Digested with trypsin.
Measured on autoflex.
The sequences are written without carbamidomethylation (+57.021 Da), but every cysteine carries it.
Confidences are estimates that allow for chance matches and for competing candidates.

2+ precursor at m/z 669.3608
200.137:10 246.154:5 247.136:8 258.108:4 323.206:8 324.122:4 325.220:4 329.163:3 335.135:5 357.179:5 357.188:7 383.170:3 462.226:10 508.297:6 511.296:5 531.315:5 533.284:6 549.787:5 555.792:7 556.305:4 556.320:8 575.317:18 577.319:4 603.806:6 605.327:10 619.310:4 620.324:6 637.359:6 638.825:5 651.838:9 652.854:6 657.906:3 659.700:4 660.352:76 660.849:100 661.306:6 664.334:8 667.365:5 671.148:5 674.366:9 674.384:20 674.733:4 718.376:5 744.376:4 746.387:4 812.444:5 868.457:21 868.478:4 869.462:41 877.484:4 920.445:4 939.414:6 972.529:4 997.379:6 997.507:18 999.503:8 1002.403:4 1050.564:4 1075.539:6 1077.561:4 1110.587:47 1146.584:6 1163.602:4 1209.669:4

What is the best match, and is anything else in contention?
{"QVLEGHVLSEAR": "confident"}

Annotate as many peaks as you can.
246.154: y2, 462.226: y4, 575.317: y5, 674.384: y6, 868.457: y8, 997.507: y9, 1110.587: y10, 555.792: y10++, 1209.669: y11, 605.327: y11++, 664.334: b6, 1163.602: b11, 357.188: y3-H2O, 323.206: b3-H2O, 746.387: b7-NH3, 1075.539: b10-NH3, 1146.584: b11-NH3, 200.137: a2, 660.352: p-H2O++, 660.849: p-NH3++

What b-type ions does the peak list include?
b6 and b11.

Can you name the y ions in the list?
y2, y4, y5, y6, y8, y9, y10 and y11.

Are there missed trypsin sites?
Missed cleavages: none.